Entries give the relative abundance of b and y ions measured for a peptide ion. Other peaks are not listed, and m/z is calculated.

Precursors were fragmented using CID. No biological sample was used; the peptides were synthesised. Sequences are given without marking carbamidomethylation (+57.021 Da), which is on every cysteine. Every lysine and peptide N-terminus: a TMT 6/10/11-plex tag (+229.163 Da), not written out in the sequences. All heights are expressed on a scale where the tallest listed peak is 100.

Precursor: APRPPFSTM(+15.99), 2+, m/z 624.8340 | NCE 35
267.101/4 "y2+",
301.207/64 "b1+",
354.133/3 "y3+",
374.737/2 "b5++",
426.208/7 "y7++",
448.271/15 "b6++",
474.734/4 "y8++",
491.787/16 "b7++",
542.311/93 "b8++",
554.361/39 "b3+",
598.254/7 "y5+",
695.307/34 "y6+",
851.408/2 "y7+",
895.535/4 "b6+",
948.461/100 "y8+",
982.567/7 "b7+",
1083.615/12 "b8+"

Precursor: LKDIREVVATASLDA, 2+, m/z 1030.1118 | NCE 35
648.320/2 "y7+",
656.921/4 "b7++",
700.512/3 "b2+",
706.456/5 "b8++",
741.974/4 "b9++",
792.498/5 "b10++",
815.539/52 "b3+",
828.016/8 "b11++",
871.532/9 "b12++",
928.623/10 "b4+",
975.499/1 "y10+",
985.588/100 "b14++",
1131.600/1 "y11+",
1213.767/1 "b6+",
1244.684/34 "y12+",
1312.835/1 "b7+",
1359.711/2 "y13+",
1411.904/3 "b8+",
1482.941/2 "b9+"

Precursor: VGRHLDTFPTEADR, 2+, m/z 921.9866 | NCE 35
329.239/2 "b1+",
361.183/5 "y3+",
542.361/6 "b3+",
679.420/2 "b4+",
688.326/7 "y6+",
741.899/3 "b11++",
757.871/2 "y13++",
777.417/2 "b12++",
792.504/5 "b5+",
835.394/24 "y7+",
907.531/82 "b6+",
936.442/100 "y8+",
1008.579/2 "b7+",
1051.469/4 "y9+",
1155.647/7 "b8+",
1164.553/3 "y10+",
1301.612/11 "y11+",
1482.790/10 "b11+",
1553.827/2 "b12+",
1668.854/63 "b13+"

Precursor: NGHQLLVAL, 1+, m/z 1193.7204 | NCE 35
538.294/6 "b3+",
666.352/19 "b4+",
779.436/28 "b5+",
892.520/62 "b6+",
991.589/100 "b7+",
1062.626/61 "b8+"

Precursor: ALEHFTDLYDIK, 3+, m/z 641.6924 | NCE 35
301.207/2 "b1+",
340.700/18 "b4++",
376.276/41 "y1+",
384.229/2 "y4++",
414.291/15 "b2+",
464.758/16 "b6++",
489.360/40 "y2+",
522.272/97 "b7++",
543.334/12 "b3+",
578.814/74 "b8++",
604.387/56 "y3+",
622.342/11 "y8++",
660.345/18 "b9++",
680.393/13 "b4+",
690.872/2 "y9++",
717.859/100 "b10++",
755.393/1 "y10++",
767.450/54 "y4+",
774.401/27 "b11++",
811.935/2 "y11++",
827.461/5 "b5+",
880.534/16 "y5+",
995.561/9 "y6+",
1043.536/2 "b7+",
1096.609/8 "y7+"

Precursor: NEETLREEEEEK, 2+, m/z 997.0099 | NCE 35
344.213/11 "b1+",
376.276/27 "y1+",
473.256/33 "b2+",
505.318/55 "y2+",
511.248/7 "y6++",
551.291/3 "b7++",
602.298/36 "b3+",
615.812/19 "b8++",
634.361/35 "y3+",
645.841/8 "y8++",
680.333/4 "b9++",
696.364/23 "y9++",
703.346/24 "b4+",
744.854/48 "b10++",
760.886/100 "y10++",
763.404/36 "y4+",
809.376/22 "b11++",
816.430/11 "b5+",
825.407/16 "y11++",
892.446/36 "y5+",
972.531/20 "b6+",
1021.489/26 "y6+",
1101.574/34 "b7+",
1177.590/14 "y7+",
1230.616/43 "b8+",
1290.674/17 "y8+",
1359.659/50 "b9+",
1391.722/28 "y9+",
1488.702/26 "b10+",
1520.764/11 "y10+",
1617.744/67 "b11+",
1649.807/2 "y11+"

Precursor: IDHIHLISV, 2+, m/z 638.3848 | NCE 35
343.254/1 "b1+",
409.748/12 "y7++",
423.245/54 "b5++",
431.286/1 "y4+",
458.281/10 "b2+",
479.787/100 "b6++",
536.329/52 "b7++",
568.345/7 "y5+",
579.845/21 "b8++",
595.340/6 "b3+",
681.429/2 "y6+",
708.424/20 "b4+",
818.488/3 "y7+",
845.483/7 "b5+",
933.515/1 "y8+",
958.567/2 "b6+"

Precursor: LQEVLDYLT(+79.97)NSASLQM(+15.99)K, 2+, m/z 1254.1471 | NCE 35
376.276/4 "y1+",
471.313/6 "b2+",
523.311/4 "y2+",
600.355/20 "b3+",
651.370/6 "y3+",
652.810/2 "y9++",
699.424/21 "b4+",
764.454/4 "y4+",
812.508/20 "b5+",
851.486/9 "y5+",
904.939/3 "y13++",
922.523/6 "y6+",
927.535/100 "b6+",
954.473/1 "y14++",
1009.555/13 "y7+",
1018.994/1 "y15++",
1083.024/1 "y16++",
1090.598/29 "b7+",
1123.598/31 "y8+",
1203.682/23 "b8+",
1304.612/4 "y9+",
1417.696/4 "y10+",
1498.739/3 "b10+",
1580.759/16 "y11+",
1656.808/1 "b12+",
1695.786/5 "y12+",
1808.870/3 "y13+",
1856.924/1 "b14+",
1907.939/1 "y14+",
1984.983/2 "b15+"

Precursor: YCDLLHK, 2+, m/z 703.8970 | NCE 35
376.276/40 "y1+",
393.234/14 "b1+",
513.335/49 "y2+",
516.263/2 "b6++",
553.264/9 "b2+",
626.419/29 "y3+",
668.291/100 "b3+",
739.503/68 "y4+",
781.375/25 "b4+",
854.530/10 "y5+",
894.459/40 "b5+",
1014.560/16 "y6+",
1031.518/26 "b6+"

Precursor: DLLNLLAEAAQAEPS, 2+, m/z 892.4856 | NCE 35
332.145/6 "y3+",
345.197/3 "b1+",
403.182/3 "y4+",
458.281/3 "b2+",
531.241/11 "y5+",
571.365/8 "b3+",
602.278/11 "y6+",
673.315/11 "y7+",
685.408/17 "b4+",
798.492/39 "b5+",
802.358/11 "y8+",
873.395/8 "y9+",
911.576/44 "b6+",
982.613/31 "b7+",
986.479/6 "y10+",
1099.563/100 "y11+",
1111.656/39 "b8+",
1182.693/36 "b9+",
1213.606/8 "y12+",
1253.730/39 "b10+",
1381.789/17 "b11+",
1452.826/25 "b12+",
1581.869/97 "b13+"

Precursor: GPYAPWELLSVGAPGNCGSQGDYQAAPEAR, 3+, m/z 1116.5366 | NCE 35
375.199/2 "y3+",
472.251/36 "y4+",
543.289/12 "y5+",
547.308/3 "b3+",
603.281/3 "y11++",
614.326/8 "y6+",
618.345/18 "b4+",
646.797/1 "y12++",
715.398/2 "b5+",
742.384/9 "y7+",
755.323/3 "y14++",
812.344/4 "y15++",
889.382/100 "y17++",
901.477/7 "b6+",
905.448/8 "y8+",
924.900/16 "y18++",
953.411/35 "y19++",
1002.945/5 "y20++",
1020.474/7 "y9+",
1030.520/16 "b7+",
1046.461/13 "y21++",
1077.496/13 "y10+",
1103.003/4 "y22++",
1143.604/8 "b8+",
1159.545/2 "y23++",
1205.555/4 "y11+",
1224.066/1 "y24++",
1256.688/18 "b9+",
1292.587/7 "y12+",
1343.720/9 "b10+",
1349.608/5 "y13+",
1365.632/4 "y26++",
1401.151/3 "y27++",
1442.788/50 "b11+",
1499.810/8 "b12+",
1509.639/4 "y14+",
1531.209/1 "y29++",
1570.847/49 "b13+",
1623.682/2 "y15+",
1777.756/16 "y17+",
1838.964/1 "b16+",
1848.793/1 "y18+",
1905.814/5 "y19+"

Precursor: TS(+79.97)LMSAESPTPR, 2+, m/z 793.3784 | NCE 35
272.172/6 "y2+",
331.218/10 "b1+",
343.677/4 "y6++",
373.219/2 "y3+",
470.272/14 "y4+",
488.232/2 "y9++",
498.216/7 "b2+",
544.774/2 "y10++",
557.304/100 "y5+",
611.300/6 "b3+",
628.273/4 "y11++",
686.347/13 "y6+",
742.341/30 "b4+",
757.384/23 "y7+",
829.373/2 "b5+",
844.416/35 "y8+",
900.410/2 "b6+",
975.456/38 "y9+",
1029.453/37 "b7+",
1088.541/57 "y10+",
1116.485/3 "b8+",
1255.539/3 "y11+",
1314.585/4 "b10+",
1411.638/3 "b11+"

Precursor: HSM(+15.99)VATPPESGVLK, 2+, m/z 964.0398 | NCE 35
367.229/7 "b1+",
376.276/10 "y1+",
454.261/7 "b2+",
489.360/7 "y2+",
601.297/3 "b3+",
645.450/3 "y4+",
700.365/7 "b4+",
732.482/14 "y5+",
771.402/10 "b5+",
872.450/31 "b6+",
1055.630/100 "y8+",
1156.677/17 "y9+",
1195.598/3 "b9+",
1227.715/17 "y10+",
1326.783/7 "y11+",
1551.804/3 "b13+",
1560.850/3 "y13+"

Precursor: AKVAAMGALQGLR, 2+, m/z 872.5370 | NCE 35
301.207/6 "b1+",
329.206/3 "y6++",
345.224/9 "y3+",
357.716/2 "y7++",
458.755/3 "y9++",
473.283/15 "y4+",
494.274/2 "y10++",
515.828/8 "b6++",
543.808/6 "y11++",
544.339/41 "b7++",
579.857/77 "b8++",
586.367/17 "y5+",
636.399/56 "b9++",
657.404/15 "y6+",
658.465/80 "b2+",
700.428/83 "b10++",
714.426/41 "y7+",
722.437/42 "y12++",
728.939/55 "b11++",
757.534/65 "b3+",
785.481/52 "b12++",
828.571/67 "b4+",
845.466/39 "y8+",
899.608/44 "b5+",
916.503/39 "y9+",
987.540/100 "y10+",
1030.648/27 "b6+",
1086.609/68 "y11+",
1087.670/53 "b7+",
1158.707/33 "b8+",
1271.791/38 "b9+",
1399.850/17 "b10+",
1443.867/24 "y12+",
1456.871/9 "b11+",
1569.955/26 "b12+"